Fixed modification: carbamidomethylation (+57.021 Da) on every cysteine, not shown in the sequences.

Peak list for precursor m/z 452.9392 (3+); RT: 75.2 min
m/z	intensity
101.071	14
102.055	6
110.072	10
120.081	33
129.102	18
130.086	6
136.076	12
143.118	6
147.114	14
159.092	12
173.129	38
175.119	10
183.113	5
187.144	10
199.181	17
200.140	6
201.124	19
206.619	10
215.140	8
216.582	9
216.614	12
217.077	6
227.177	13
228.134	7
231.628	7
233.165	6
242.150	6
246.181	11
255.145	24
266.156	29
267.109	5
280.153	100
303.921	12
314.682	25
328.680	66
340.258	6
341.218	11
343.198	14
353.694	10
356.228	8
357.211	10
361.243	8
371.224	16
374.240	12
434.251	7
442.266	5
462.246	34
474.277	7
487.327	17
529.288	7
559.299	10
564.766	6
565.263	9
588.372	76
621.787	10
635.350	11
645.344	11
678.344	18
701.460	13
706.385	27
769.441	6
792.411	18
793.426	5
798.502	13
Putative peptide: ASRFPPITLQVK
Confidence: 0.99
Mods: none | Molecular formula: C63H105N17O16 | Calculated monoisotopic mass: 1355.7925 Da | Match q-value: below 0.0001 | From protein: Ladinin-1 (Lad1, P57016) | Location: 344-355
What each peak is: 101.07 = Imm-Q; 120.08 = Imm-F; 129.10 = y1-H2O; 130.09 = y1-NH3; 147.11 = y1; 187.14 = internal-IT-CO; 200.14 = internal-QV-CO; 215.14 = internal-IT; 228.13 = internal-QV; 231.63 = b4++; 242.15 = internal-LQ; 246.18 = y2; 280.15 = b5++; 328.68 = b6++; 341.22 = internal-LQV; 343.20 = internal-TLQ; 356.23 = y3-H2O; 357.21 = y3-NH3; 374.24 = y3; 434.25 = a4; 442.27 = internal-TLQV; 462.25 = b4; 487.33 = y4; 559.30 = b5; 588.37 = y5; 701.46 = y6; 769.44 = b7; 798.50 = y7

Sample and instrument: Source organism: Mus musculus. Sample conditions: genotype: wild type; health: healthy. Proteolytic enzyme: trypsin. Mass spectrometer: Q Exactive HF-X. Fragmentation method: HCD.